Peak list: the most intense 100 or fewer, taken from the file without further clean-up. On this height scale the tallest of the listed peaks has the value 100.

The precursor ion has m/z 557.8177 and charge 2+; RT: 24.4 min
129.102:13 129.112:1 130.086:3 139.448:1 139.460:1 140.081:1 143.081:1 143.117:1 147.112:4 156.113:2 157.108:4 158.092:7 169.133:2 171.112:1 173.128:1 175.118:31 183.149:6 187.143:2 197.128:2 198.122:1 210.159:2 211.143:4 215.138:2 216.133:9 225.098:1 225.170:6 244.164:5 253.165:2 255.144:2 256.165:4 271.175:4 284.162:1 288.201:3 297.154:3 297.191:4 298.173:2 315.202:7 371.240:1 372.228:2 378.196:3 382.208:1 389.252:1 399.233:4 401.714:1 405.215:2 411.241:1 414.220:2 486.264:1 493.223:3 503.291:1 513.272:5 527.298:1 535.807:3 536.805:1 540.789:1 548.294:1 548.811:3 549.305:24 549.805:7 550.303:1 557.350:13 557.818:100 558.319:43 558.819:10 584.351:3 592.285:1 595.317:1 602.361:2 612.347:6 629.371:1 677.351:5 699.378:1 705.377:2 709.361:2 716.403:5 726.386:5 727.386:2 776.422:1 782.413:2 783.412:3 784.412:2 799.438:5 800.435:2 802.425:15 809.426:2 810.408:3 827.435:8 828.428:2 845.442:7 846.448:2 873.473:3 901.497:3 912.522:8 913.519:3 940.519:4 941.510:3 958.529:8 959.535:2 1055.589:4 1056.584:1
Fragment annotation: 129.112 (a1) | 157.108 (y1-H2O) | 158.092 (y1-NH3) | 175.118 (y1) | 187.143 (int(TL-CO)) | 197.128 (int(TL-H2O)) | 215.138 (int(TL)) | 253.165 (b2-NH3) | 271.175 (y2-NH3) | 288.201 (y2) | 371.240 (a3) | 372.228 (y3-NH3) | 382.208 (b3-NH3) | 389.252 (y3) | 399.233 (b3) | 405.215 (b7-H2O^2+) | 414.220 (b7^2+) | 486.264 (y4-NH3) | 503.291 (y4) | 513.272 (b4) | 548.811 (precursor-H2O^2+) | 549.305 (precursor-NH3^2+) | 549.805 (precursor-NH3^2+ M+1) | 550.303 (precursor-NH3^2+ M+2) | 557.818 (precursor^2+) | 558.319 (precursor^2+ M+1) | 558.819 (precursor^2+ M+2) | 584.351 (y5-H2O) | 595.317 (b5-NH3) | 602.361 (y5) | 612.347 (b5) | 699.378 (y6-NH3) | 709.361 (b6-NH3) | 716.403 (y6) | 726.386 (b6) | 727.386 (b6 M+1) | 799.438 (a7) | 800.435 (a7 M+1) | 809.426 (b7-H2O) | 810.408 (b7-NH3) | 827.435 (b7) | 845.442 (y7) | 846.448 (y7 M+1) | 912.522 (a8) | 913.519 (a8 M+1) | 940.519 (b8) | 941.510 (y8-NH3) | 958.529 (y8) | 959.535 (y8 M+1)
Candidates:
#1 RLENVNTLR: 0.99
Elemental formula: C46H83N17O15
Calculated monoisotopic mass: 1113.6255 Da
Mass error: -4.1 ppm
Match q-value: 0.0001
From protein: NEDD8 ultimate buster 1 (Nub1, P54729)
Taxon: Mus musculus
Measured neutral mass: 1113.621 Da
Stretches of unproven order: none

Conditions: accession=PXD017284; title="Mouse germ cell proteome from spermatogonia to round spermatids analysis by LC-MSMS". Species sampled: Mus musculus. Conditions of this sample: material: male germ cells; fraction: fraction 3. Peptides were generated by digestion with trypsin. Precursors were fragmented using HCD; instrument: Q Exactive HF.